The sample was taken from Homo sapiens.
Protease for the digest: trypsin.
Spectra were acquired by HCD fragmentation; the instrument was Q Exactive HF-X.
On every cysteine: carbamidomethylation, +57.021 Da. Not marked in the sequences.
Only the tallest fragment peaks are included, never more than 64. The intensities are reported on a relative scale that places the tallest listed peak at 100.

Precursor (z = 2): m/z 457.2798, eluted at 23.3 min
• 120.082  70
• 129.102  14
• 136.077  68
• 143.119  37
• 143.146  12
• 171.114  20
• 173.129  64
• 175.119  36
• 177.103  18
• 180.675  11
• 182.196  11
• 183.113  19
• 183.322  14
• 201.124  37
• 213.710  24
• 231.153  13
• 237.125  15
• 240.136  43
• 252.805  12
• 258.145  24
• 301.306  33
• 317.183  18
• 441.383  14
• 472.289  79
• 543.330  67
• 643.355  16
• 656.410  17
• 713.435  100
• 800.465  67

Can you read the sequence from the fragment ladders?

The precursor has m/z 457.2798 and charge 2+, which gives a neutral mass of 912.545 Da.

Take water plus a proton (19.018) as the start and read the y series from the C-terminus:
y1 175.119: +156.101 = R
y ion 472.289: +297.170 = an unassigned stretch
y ion 543.330: +71.041 = A
y ion 656.410: +113.080 = L/I
y ion 713.435: +57.025 = G
y ion 800.465: +87.030 = S
Interval from the last y ion to the full peptide (MH+): 113.09 = L/I

b series, read from the N-terminus, beginning at a proton (1.007):
b2 201.124: +200.117 = a gap (could be L/I + S, or T + V, in either order)
b3 258.145: +57.021 = G

Together the steps give LSGLA[gap 297.170]R, with each open stretch written as its mass. L = Leu or Ile.

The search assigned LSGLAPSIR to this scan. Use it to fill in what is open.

PSI accounts for the 297.170 gap (calc. 297.169).
The peptide's calculated mass is 912.539 Da.

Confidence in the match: 99%
Interpreted peaks: y7+ 713.435; y4+ 472.289; y5+ 543.330; y8+ 800.465; a2+ 173.129; b3-H2O+ 240.136; b2+ 201.124; GL-CO internal 143.119; y1+ 175.119; b3+ 258.145; GL internal 171.114; b2-H2O+ 183.113; y6+ 656.410